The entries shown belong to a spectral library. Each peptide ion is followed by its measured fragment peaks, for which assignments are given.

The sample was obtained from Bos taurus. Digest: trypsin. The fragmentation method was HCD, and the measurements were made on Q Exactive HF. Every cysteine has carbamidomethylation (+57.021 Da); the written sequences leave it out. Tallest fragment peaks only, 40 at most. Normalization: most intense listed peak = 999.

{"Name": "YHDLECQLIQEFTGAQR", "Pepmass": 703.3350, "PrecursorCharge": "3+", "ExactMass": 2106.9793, "data": [[147.114, 375], [157.134, 224], [173.056, 406], [175.120, 257, "y1"], [185.983, 242], [201.124, 651], [229.120, 460], [252.317, 222], [258.106, 227], [302.097, 430], [303.973, 766], [316.151, 426], [431.237, 350, "y4"], [459.720, 222, "y8-H2O²⁺"], [473.692, 295, "b7²⁺"], [532.280, 376, "y5"], [679.348, 558, "y6"], [690.387, 253], [720.385, 270], [793.706, 250], [807.455, 376], [808.394, 606, "y7"], [849.463, 328], [865.468, 327], [875.373, 237], [884.484, 377], [918.430, 250, "y8-H2O"], [922.486, 501], [936.450, 849, "y8"], [946.373, 391, "b7"], [992.428, 282], [993.526, 999], [1020.540, 280], [1049.531, 258, "y9"], [1059.464, 406, "b8"], [1060.462, 448, "b8 iso1"], [1177.644, 265], [1178.640, 380], [1513.838, 238], [1799.854, 249]]}
Match probability: 99%

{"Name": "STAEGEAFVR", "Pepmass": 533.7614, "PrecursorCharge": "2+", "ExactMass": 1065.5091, "data": [[143.081, 53], [147.113, 36], [161.092, 48, "a2"], [171.076, 80, "b2-H2O"], [173.092, 34], [173.129, 37], [175.119, 70, "y1"], [185.165, 48], [187.090, 67], [189.087, 43, "b2"], [198.058, 405], [201.087, 30], [213.033, 103], [215.085, 64], [216.972, 112], [233.131, 56], [242.113, 75, "b3-H2O"], [249.160, 108], [262.056, 111], [277.155, 31], [279.083, 567], [283.144, 52], [328.168, 48], [338.147, 65], [392.169, 74], [463.209, 133], [492.296, 54, "y4"], [501.726, 33], [554.784, 67], [578.234, 42], [675.287, 999], [678.358, 189, "y6"], [712.302, 37], [754.338, 34], [788.372, 329], [790.391, 167], [807.400, 133, "y7"], [878.436, 187, "y8"], [902.423, 40], [935.403, 38]]}
Match probability: 99%

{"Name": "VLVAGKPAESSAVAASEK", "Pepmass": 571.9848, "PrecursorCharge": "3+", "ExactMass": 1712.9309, "data": [[145.097, 75], [147.113, 108, "y1"], [185.165, 999, "a2"], [186.124, 557, "internal GK"], [201.123, 89], [213.160, 707, "b2"], [216.937, 207], [216.963, 72], [221.129, 69], [257.163, 143, "internal AGK"], [286.201, 75], [303.981, 81], [312.228, 80, "b3"], [356.230, 84, "internal VAGK"], [363.190, 82, "y3"], [402.194, 131], [492.743, 169], [505.261, 191, "y5"], [554.777, 64], [563.298, 392], [563.791, 614], [573.785, 182, "y12²⁺"], [604.335, 130, "y6"], [621.314, 92], [637.834, 64, "y13²⁺"], [666.327, 262], [666.845, 86], [696.409, 114], [701.864, 274, "y15²⁺"], [751.397, 502, "y16²⁺"], [759.423, 78], [762.402, 64, "y8"], [767.394, 69], [803.376, 238], [807.937, 92, "y17²⁺"], [849.430, 115, "y9"], [896.439, 73], [902.443, 123], [978.467, 76, "y10"], [1146.564, 931, "y12"]]}
Match probability: 99%

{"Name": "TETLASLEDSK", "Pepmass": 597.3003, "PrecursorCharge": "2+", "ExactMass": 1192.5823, "data": [[169.134, 135], [171.149, 126], [185.165, 964], [199.144, 78], [202.081, 81], [203.102, 232, "a2"], [213.032, 66], [213.160, 451], [216.828, 135], [216.855, 323], [217.136, 121], [231.097, 156, "b2"], [234.144, 94, "y2"], [245.131, 95], [291.166, 170], [304.002, 96], [314.136, 110, "b3-H2O"], [315.165, 149], [406.193, 248], [478.217, 120, "y4"], [485.234, 172], [503.164, 76], [503.245, 999], [587.786, 88], [648.293, 99], [666.307, 472], [678.328, 162, "y6"], [719.360, 70], [749.373, 224, "y7"], [779.391, 176], [862.447, 85, "y8"], [866.428, 257], [949.428, 146], [954.441, 89], [962.442, 69], [963.486, 356, "y9"], [964.476, 109], [980.472, 621], [982.487, 86], [994.513, 90]]}
Match probability: 99%

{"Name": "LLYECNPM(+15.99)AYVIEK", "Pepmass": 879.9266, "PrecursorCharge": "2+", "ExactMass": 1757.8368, "data": [[147.113, 148, "y1"], [199.181, 316, "a2"], [216.012, 999], [216.037, 229], [217.134, 260], [227.175, 441, "b2"], [245.129, 108], [258.143, 191, "y2-H2O"], [263.140, 100, "internal YV"], [276.156, 156, "y2"], [293.112, 118, "internal YE"], [295.214, 95], [299.170, 133], [303.996, 314], [389.241, 237, "y3"], [390.240, 135, "b3"], [453.149, 101], [453.234, 399], [488.306, 196, "y4"], [651.366, 144, "y5"], [748.820, 102], [757.810, 133], [758.315, 178, "y12-NH3²⁺"], [774.333, 123], [806.346, 292], [806.839, 350], [815.412, 224], [848.369, 119], [902.504, 229], [966.494, 646, "y8"], [1016.546, 150, "y9-CH4SO"], [1080.536, 294, "y9"], [1176.566, 184, "y10-CH4SO"], [1240.569, 348, "y10"], [1369.620, 238, "y11"], [1450.621, 116], [1451.630, 140], [1514.634, 185], [1515.612, 114], [1532.687, 160, "y12"]]}
Match probability: 99%